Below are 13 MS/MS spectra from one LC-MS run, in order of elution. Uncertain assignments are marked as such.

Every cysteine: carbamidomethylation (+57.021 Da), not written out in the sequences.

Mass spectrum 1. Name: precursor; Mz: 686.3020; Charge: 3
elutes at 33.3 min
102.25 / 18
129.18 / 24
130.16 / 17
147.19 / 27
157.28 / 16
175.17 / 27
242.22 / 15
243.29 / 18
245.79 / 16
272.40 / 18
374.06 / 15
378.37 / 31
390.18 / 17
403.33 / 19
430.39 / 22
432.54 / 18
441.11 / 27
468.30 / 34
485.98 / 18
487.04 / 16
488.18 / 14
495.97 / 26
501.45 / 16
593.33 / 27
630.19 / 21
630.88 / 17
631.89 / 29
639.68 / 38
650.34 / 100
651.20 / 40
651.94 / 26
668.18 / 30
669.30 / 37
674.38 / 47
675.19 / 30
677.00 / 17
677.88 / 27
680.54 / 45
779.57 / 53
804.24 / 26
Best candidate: SSEDKQEMLQTEGSQCAK via the M+1 peak (medium); or SSEDKQEMLQ(+0.98)TEGSQCAK (very low)
Labelled peaks (best match):
mz,ion
147.19,y1
378.37,y3
593.33,y5
650.34,y6
779.57,y7
175.17,b2
804.24,b7
468.30,b8^2+
639.68,b11^2+
129.18,y1-H2O
495.97,y9-H2O^2+
651.20,y6 iso1

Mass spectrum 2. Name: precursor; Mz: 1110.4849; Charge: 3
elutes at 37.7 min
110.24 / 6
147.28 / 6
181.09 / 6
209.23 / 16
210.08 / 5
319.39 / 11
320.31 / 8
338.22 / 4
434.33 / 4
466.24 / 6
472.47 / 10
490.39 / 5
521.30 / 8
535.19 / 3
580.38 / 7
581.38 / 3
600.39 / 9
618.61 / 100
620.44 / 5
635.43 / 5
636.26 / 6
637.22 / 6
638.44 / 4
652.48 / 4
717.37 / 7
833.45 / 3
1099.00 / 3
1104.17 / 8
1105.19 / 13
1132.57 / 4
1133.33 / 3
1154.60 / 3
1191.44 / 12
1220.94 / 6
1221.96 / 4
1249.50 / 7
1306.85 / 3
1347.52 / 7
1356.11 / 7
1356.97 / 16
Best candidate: HAEQNGPVDGQGDNPGSQAAEHGADTAVPSDGDK via the M+1 peak (medium); or HAEQNGPVDGQGDNPGSQ(+0.98)AAEHGADTAVPSDGDK (very low); or HAEQNGPVDGQGDN(+0.98)PGSQAAEHGADTAVPSDGDK (very low)
Labelled peaks (best match):
mz,ion
147.28,y1
434.33,y4
521.30,y5
618.61,y6
1132.57,y12
635.43,y13^2+
1191.44,y25^2+
209.23,b2
338.22,b3
466.24,b4
580.38,b5
833.45,b8
1220.94,b25^2+
1306.85,b27^2+
1356.11,b28^2+
600.39,y6-H2O
620.44,b6-NH3
181.09,a2
319.39,y3 or b6^2+
1104.17,prec-H2O^3+
581.38,b5 iso1

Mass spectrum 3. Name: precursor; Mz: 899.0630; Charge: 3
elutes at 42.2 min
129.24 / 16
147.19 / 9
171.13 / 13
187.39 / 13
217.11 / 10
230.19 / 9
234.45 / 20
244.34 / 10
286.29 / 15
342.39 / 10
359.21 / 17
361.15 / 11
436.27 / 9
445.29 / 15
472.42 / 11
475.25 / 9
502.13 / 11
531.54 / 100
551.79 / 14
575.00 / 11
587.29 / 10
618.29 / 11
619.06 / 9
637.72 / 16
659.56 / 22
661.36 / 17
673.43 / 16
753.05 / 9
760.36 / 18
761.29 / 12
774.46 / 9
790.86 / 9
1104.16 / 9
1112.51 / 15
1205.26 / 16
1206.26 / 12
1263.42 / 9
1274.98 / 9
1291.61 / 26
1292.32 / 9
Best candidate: IGDGEDDETEECAGDVNQ(+0.98)TKPSLSK (low); or IGDGEDDETEECAGDVN(+0.98)QTKPSLSK (low); or IGDGEDDETEECAGDVNQTKPSLSK via the M+1 peak (very low)
Labelled peaks (best match):
mz,ion
147.19,y1
234.45,y2
531.54,y5
659.56,y6
760.36,y7
673.43,y13^2+
1112.51,y20^2+
1263.42,y23^2+
1291.61,y24^2+
171.13,b2
286.29,b3
472.42,b5
587.29,b6
129.24,y1-H2O
1274.98,y12 or b24^2+

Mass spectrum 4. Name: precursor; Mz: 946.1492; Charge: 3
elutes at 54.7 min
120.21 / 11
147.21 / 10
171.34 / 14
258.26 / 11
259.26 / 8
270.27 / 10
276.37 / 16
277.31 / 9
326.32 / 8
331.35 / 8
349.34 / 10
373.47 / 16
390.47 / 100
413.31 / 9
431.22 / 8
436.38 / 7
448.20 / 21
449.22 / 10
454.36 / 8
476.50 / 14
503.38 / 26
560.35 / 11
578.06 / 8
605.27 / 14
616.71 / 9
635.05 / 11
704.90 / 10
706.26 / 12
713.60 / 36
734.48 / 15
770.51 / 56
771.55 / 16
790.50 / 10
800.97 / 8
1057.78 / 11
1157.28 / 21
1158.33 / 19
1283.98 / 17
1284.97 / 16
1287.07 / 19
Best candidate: no confident match

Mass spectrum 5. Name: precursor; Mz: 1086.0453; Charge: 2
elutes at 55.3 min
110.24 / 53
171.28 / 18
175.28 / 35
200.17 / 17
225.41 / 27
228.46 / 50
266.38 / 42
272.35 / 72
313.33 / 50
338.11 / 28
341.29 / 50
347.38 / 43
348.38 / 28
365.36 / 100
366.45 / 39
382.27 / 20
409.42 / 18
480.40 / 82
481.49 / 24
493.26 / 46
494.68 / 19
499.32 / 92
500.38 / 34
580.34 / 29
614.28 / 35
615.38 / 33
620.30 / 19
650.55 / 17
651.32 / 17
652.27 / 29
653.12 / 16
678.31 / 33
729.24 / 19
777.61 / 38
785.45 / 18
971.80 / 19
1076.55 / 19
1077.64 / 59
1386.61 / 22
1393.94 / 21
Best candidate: AVGLISHVLEQNQEGDAAYR via the M+1 peak (medium); or AVGLISHVLEQ(+0.98)NQEGDAAYR (very low)
Labelled peaks (best match):
mz,ion
175.28,y1
338.11,y2
409.42,y3
480.40,y4
652.27,y6
1393.94,y12
171.28,b2
228.46,b3
341.29,b4
678.31,b7
777.61,b8
200.17,a3
313.33,a4
650.55,a7
1076.55,prec-H2O^2+
110.24,immonium H
481.49,y4 iso1

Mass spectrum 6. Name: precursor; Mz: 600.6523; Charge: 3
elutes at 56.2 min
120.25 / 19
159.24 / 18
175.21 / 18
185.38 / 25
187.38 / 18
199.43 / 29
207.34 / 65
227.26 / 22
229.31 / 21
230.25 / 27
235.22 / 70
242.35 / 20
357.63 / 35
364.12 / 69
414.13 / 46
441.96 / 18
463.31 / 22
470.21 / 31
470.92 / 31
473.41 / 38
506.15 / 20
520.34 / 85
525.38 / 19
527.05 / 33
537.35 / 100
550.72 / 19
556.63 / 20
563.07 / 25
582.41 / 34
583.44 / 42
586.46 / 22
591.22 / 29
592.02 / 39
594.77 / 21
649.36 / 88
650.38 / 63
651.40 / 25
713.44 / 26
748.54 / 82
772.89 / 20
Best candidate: TSPQQK(+43.01)LIIVEGCQR (fairly high)
Backbone bonds with an ion: 7 of 14
Labelled peaks:
mz,ion
175.21,y1
463.31,y3
520.34,y4
649.36,y5
748.54,y6
713.44,b6
470.21,b8^2+
527.05,b9^2+
525.38,b5-NH3
414.13,b7^2+ or b4
594.77,prec-H2O^3+

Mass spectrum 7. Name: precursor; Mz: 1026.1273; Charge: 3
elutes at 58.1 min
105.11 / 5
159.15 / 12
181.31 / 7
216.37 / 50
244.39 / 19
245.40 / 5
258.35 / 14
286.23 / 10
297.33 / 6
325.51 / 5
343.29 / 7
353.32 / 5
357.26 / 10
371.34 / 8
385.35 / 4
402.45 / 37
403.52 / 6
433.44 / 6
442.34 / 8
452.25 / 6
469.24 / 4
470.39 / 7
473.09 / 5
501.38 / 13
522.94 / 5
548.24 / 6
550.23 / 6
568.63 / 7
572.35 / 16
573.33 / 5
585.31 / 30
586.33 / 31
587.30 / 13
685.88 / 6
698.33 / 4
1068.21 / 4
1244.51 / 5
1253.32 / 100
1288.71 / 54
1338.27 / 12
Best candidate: SQWVAPSSVVLDDEGQN(+0.98)EDDVEKDEER (low); or SQWVAPSSVVLDDEGQ(+0.98)NEDDVEKDEER (very low); or SQWVAPSSVVLDDEGQNEDDVEKDEER via the M+1 peak (very low)
Labelled peaks (best match):
mz,ion
433.44,y3
548.24,y4
1068.21,y18^2+
1253.32,y22^2+
1288.71,y23^2+
1338.27,y24^2+
216.37,b2
402.45,b3
501.38,b4
572.35,b5
286.23,y2-H2O
385.35,b3-NH3
159.15,immonium W
573.33,b5 iso1

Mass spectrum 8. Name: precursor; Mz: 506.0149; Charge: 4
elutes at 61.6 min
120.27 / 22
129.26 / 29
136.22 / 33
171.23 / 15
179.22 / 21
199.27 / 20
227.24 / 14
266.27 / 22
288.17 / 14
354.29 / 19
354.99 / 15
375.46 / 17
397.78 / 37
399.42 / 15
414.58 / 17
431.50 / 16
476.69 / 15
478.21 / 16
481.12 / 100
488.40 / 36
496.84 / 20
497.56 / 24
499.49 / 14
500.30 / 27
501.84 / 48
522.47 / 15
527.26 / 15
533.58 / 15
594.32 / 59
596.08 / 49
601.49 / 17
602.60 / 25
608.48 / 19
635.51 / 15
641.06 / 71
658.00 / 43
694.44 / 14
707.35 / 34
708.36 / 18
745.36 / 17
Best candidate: TPEDIFKPTN(+0.98)GIIYHFK (fairly high)
Backbone bonds with an ion: 9 of 16
Labelled peaks:
mz,ion
431.50,y3
594.32,y4
707.35,y5
354.29,y5^2+
496.84,y8^2+
596.08,y10^2+
397.78,y10^3+
527.26,y13^3+
608.48,y15^3+
641.06,y16^3+
199.27,b2
601.49,b11^2+
658.00,b12^2+
171.23,a2
501.84,prec-H2O^4+
120.27,immonium F
136.22,immonium Y
708.36,y5 iso1

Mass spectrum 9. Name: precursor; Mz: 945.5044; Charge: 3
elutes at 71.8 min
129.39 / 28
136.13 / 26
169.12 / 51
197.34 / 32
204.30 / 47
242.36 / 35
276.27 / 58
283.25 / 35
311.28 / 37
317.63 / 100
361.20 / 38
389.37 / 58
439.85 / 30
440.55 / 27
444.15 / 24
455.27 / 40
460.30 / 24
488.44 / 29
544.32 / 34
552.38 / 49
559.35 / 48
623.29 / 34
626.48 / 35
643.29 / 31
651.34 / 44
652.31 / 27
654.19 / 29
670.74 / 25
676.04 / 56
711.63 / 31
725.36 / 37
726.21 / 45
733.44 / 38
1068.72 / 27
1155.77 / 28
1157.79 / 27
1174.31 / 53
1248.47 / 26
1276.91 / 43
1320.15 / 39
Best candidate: VPSGFYVGSYVHGVTQSPSLQNLVLGK via the M+1 peak (medium)
Labelled peaks:
mz,ion
204.30,y2
317.63,y3
1068.72,y10
1155.77,y11
197.34,b2
488.44,b5
651.34,b6
676.04,b13^2+
725.36,b14^2+
129.39,y1-H2O
670.74,y19-H2O^3+
169.12,a2
460.30,a5
136.13,immonium Y

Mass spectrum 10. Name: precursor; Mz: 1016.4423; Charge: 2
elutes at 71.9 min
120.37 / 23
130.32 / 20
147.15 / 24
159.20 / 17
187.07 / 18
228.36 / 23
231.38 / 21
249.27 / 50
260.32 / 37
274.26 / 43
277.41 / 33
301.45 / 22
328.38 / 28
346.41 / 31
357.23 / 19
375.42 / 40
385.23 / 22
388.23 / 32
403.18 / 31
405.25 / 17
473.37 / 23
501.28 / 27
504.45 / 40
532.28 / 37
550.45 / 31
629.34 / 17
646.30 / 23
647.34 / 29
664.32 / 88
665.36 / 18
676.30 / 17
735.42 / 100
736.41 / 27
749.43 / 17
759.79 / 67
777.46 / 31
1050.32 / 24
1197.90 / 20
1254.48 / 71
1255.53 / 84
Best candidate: EFSGENLGFWEACEDLK via the M+1 peak (low); or EFSGEN(+0.98)LGFWEACEDLK (low)
Labelled peaks (best match):
mz,ion
147.15,y1
260.32,y2
375.42,y3
504.45,y4
735.42,y6
1050.32,y8
1197.90,y9
1254.48,y10
277.41,b2
550.45,b5
777.46,b7
130.32,y1-NH3
357.23,y3-H2O
403.18,b4-H2O
532.28,b5-H2O
249.27,a2
749.43,a7
646.30,b6-H2O or y5-H2O
647.34,b6-NH3 or y5-NH3
664.32,y5 or b6
120.37,immonium F
159.20,immonium W
736.41,y6 iso1

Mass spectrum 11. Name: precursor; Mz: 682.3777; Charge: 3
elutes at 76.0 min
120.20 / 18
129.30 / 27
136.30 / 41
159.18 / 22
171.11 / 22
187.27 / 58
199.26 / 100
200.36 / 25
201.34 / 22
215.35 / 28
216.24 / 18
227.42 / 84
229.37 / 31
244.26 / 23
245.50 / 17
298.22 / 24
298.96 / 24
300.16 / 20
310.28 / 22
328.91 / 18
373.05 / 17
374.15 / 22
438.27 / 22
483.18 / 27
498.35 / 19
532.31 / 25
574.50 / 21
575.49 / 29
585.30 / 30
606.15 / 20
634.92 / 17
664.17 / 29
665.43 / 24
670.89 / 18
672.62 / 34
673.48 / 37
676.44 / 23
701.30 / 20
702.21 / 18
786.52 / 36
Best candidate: ILLTLEDVTFINPHFGSK via the M+1 peak (fairly high)
Backbone bonds with an ion: 6 of 17
Labelled peaks:
mz,ion
438.27,y4
575.49,y5
672.62,y6
786.52,y7
574.50,y10^2+
227.42,b2
129.30,y1-H2O
199.26,a2
676.44,prec-H2O^3+
120.20,immonium F

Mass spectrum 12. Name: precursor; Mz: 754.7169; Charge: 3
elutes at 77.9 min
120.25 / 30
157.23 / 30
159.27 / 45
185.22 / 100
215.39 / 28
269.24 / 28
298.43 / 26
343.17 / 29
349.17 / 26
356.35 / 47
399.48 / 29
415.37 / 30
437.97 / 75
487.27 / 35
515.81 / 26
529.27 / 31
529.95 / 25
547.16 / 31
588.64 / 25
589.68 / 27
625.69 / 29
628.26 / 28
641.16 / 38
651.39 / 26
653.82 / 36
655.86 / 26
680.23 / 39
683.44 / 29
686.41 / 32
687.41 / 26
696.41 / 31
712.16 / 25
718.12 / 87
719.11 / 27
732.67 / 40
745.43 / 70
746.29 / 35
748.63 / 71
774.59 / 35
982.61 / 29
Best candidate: LALTEWLQEFGVPHQYSSR via the M+1 peak (fairly high)
Backbone bonds with an ion: 11 of 18
Labelled peaks:
mz,ion
349.17,y3
437.97,y7^2+
487.27,y8^2+
515.81,y9^2+
589.68,y10^2+
653.82,y11^2+
718.12,y12^2+
774.59,y13^2+
982.61,y16^2+
185.22,b2
298.43,b3
399.48,b4
696.41,b6-H2O
157.23,a2
748.63,prec-H2O^3+
120.25,immonium F
159.27,immonium W

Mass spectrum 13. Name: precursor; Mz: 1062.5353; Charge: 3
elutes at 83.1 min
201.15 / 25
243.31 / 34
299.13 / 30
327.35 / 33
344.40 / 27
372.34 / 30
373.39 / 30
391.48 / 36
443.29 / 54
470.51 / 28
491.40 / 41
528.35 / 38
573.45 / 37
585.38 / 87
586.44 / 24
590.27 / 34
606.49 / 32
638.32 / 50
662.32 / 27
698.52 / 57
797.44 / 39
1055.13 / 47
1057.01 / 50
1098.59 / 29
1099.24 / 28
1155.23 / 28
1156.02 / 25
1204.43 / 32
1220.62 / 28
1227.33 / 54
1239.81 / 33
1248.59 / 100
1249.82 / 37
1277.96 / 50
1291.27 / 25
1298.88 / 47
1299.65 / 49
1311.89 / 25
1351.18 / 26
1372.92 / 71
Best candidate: none found

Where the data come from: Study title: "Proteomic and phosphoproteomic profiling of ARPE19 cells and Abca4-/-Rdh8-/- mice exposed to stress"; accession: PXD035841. The study covers Homo sapiens and Mus musculus. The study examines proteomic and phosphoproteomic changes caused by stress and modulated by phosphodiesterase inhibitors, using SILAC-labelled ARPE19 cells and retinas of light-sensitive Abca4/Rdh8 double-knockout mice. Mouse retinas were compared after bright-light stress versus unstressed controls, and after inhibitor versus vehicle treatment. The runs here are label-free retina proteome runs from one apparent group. Sample details: genotype: Abca4-/-Rdh8-/- double knockout; material: retina. Enzymatic digestion was performed using trypsin. MS instrument: Orbitrap Fusion Lumos | fragmentation: HCD. Fragment masses are of low resolution, good to about 0.5 m/z.